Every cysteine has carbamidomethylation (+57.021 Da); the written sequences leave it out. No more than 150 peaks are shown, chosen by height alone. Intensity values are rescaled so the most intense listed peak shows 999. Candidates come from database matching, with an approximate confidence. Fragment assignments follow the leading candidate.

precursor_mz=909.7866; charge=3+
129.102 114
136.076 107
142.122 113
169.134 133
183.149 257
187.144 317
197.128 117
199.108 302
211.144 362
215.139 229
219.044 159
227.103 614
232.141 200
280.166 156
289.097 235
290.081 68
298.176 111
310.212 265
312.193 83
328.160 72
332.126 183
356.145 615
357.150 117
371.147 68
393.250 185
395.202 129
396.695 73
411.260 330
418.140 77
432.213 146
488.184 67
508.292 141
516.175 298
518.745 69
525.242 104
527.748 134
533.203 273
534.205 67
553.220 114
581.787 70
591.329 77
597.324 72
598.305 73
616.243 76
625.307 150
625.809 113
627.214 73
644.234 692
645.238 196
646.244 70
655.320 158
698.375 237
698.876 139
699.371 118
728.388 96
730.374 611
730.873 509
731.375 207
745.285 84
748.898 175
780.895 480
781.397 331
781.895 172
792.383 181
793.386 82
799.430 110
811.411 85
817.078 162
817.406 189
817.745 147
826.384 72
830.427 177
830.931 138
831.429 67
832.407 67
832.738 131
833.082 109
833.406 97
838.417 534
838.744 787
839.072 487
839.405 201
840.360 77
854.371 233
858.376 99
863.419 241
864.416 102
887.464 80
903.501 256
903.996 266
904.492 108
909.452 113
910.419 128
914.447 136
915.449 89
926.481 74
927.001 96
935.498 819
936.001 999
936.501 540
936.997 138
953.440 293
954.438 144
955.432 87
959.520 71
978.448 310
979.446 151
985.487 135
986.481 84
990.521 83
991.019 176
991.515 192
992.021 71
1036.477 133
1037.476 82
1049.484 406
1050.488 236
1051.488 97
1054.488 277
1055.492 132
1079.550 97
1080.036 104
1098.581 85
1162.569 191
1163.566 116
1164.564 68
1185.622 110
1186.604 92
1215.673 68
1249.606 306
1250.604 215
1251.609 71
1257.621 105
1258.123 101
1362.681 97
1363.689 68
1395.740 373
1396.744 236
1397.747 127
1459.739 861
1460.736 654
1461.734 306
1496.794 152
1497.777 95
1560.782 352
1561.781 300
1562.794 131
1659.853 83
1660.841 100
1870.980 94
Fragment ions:
  232.141 y2
  395.202 y3
  508.292 y4
  655.320 y5
  792.383 y6
  396.695 y6++
  863.419 y7
  432.213 y7++
  978.448 y8
  1049.484 y9
  525.242 y9++
  1162.569 y10
  581.787 y10++
  1249.606 y11
  625.307 y11++
  1362.681 y12
  1459.739 y13
  730.374 y13++
  1560.782 y14
  780.895 y14++
  1659.853 y15
  830.427 y15++
  935.498 y17++
  1079.550 y19++
  215.139 b2
  312.193 b3
  858.376 b7
  591.329 y5-CH4SO
  728.388 y6-CH4SO
  914.447 y8-CH4SO
  985.487 y9-CH4SO
  1395.740 y13-CH4SO
  698.375 y13-CH4SO++
  1496.794 y14-CH4SO
  748.898 y14-CH4SO++
  903.501 y17-CH4SO++
  990.521 y18-H2O++
  991.019 y18-NH3++
  197.128 b2-H2O
  840.360 b7-H2O
  187.144 a2
  183.149 internal-PL-CO
  199.108 internal-TP
  211.144 internal-PL
  227.103 internal-PE
  280.166 internal-VTP-H2O
  289.097 internal-CQ
  290.081 internal-EC
  298.176 internal-VTP
  310.212 internal-PLV
  356.145 internal-PEE
  411.260 internal-PLVT
  418.140 internal-ECQ
  516.175 internal-PEEC
  597.324 internal-PLSLAD
  644.234 internal-PEECQ
  136.076 Y immonium
  357.150 internal-PEE isotope
  625.809 y11++ isotope
  645.238 internal-PEECQ isotope
  646.244 internal-PEECQ 2nd isotope
  698.876 y13-CH4SO++ isotope
  730.873 y13++ isotope
  731.375 y13++ 2nd isotope
  781.397 y14++ isotope
  781.895 y14++ 2nd isotope
  793.386 y6 isotope
  830.931 y15++ isotope
  831.429 y15++ 2nd isotope
  864.416 y7 isotope
  903.996 y17-CH4SO++ isotope
  904.492 y17-CH4SO++ 2nd isotope
  915.449 y8-CH4SO isotope
  936.001 y17++ isotope
  936.501 y17++ 2nd isotope
  936.997 y17++ 3rd isotope
  979.446 y8 isotope
  991.515 y18-NH3++ isotope
  992.021 y18-NH3++ 2nd isotope
  1050.488 y9 isotope
  1051.488 y9 2nd isotope
  1163.566 y10 isotope
  1164.564 y10 2nd isotope
  1250.604 y11 isotope
  1251.609 y11 2nd isotope
  1363.689 y12 isotope
  1396.744 y13-CH4SO isotope
  1397.747 y13-CH4SO 2nd isotope
  1460.736 y13 isotope
  1461.734 y13 2nd isotope
  1561.781 y14 isotope
  1562.794 y14 2nd isotope
Hits:
  LTPEECQPLVTPLSLADAHM(ox)LYGR (98%)
Modifications: oxidation on M20
Formula: C119H191N31O38S2
Theoretical neutral mass: 2726.3408 Da
Bonds covered: 18 of 23
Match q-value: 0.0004
Measured neutral mass: 2726.338 Da
Termini: one end was not made by the enzyme
Order not fixed by the main ion series: L1-T2, C6-Q7, P8-L9, G23-R24

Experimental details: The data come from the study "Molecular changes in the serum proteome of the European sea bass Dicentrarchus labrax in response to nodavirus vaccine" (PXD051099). Species of origin: Dicentrarchus labrax. Serum proteins run briefly into SDS-PAGE, excised as a single band, trypsin digested; peptides separated by reverse-phase nanoLC (Vanquish Neo) and analysed label-free on an Orbitrap Exploris 480. Conditions of this sample: material: blood serum. Protease used: trypsin. The spectra were recorded on Orbitrap Exploris 480.